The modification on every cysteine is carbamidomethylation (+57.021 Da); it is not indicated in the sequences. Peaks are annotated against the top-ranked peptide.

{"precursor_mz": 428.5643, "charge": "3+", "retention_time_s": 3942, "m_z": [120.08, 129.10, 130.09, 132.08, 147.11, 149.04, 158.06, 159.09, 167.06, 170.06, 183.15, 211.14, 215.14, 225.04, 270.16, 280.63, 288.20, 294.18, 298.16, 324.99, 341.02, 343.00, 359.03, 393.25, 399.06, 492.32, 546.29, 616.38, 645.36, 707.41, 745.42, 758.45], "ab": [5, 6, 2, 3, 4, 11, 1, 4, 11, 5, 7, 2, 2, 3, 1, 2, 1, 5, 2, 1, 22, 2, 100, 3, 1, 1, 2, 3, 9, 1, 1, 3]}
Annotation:
147.11	y1 +K
294.18	y2 +F
393.25	y3 +V
492.32	y4 +V
707.41	y6 +TN
129.10	y1-H2O
130.09	y1-NH3
298.16	b2-NH3
280.63	b4-NH3 2+
120.08	immonium F
159.09	immonium W
Top hit: WKFN(+0.98)TNVVFK
Probability: 0.75
Next best: WKFNTN(+0.98)VVFK (0.10); another sequence or form (0.15)
Source protein: Biotinidase (A0A8C4ELY3)
Protein positions: 184-193

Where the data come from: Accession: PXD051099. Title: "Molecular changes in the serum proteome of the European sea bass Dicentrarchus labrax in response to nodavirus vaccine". The sample derives from Dicentrarchus labrax. Sample conditions: material: blood serum. Digestion: trypsin. The data come from Orbitrap Exploris 480.